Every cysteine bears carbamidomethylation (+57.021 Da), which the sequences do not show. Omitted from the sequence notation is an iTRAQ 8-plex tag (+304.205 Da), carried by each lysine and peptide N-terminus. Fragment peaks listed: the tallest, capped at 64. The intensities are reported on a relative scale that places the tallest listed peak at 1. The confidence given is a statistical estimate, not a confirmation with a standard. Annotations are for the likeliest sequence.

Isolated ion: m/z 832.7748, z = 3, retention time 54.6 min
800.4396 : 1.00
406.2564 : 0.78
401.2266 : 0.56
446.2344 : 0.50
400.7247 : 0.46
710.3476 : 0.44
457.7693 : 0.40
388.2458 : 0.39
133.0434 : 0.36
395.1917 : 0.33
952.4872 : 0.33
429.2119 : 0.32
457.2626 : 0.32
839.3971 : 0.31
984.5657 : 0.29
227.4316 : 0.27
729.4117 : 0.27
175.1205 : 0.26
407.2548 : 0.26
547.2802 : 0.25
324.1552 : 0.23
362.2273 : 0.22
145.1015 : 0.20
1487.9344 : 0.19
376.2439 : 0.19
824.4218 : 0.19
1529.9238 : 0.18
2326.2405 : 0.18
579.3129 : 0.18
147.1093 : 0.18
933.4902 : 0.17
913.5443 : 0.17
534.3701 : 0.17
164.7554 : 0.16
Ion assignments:
175.1205: y1
446.2344: y4
547.2802: y5
710.3476: y6
839.3971: y7
952.4872: y8
406.2564: b1
729.4117: b4
800.4396: b5
913.5443: b6
984.5657: b7
429.2119: y4-NH3
324.1552: PPE internal
395.1917: PPEA internal
579.3129: PPEAIA internal
133.0434: imm(C(cam))
Shortlist:
#1 TPPEAIALCSSLLEYTPSSR - 0.90
Modifications: only the fixed ones
Formula: C102[13C]7H178N27[15N]O36S
Theoretical neutral mass: 2495.2884 Da
Cleavages seen: 11 of 19
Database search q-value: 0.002
Measured neutral mass: 2495.303 Da

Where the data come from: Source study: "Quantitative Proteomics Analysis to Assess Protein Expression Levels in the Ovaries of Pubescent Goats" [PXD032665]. The biological material was derived from Capra hircus. The sample: strain: Anhui white goat; material: ovary; itraq mix: prepubertal and pubertal ovaries. The proteins had been digested by trypsin. Instrument = Q Exactive HF.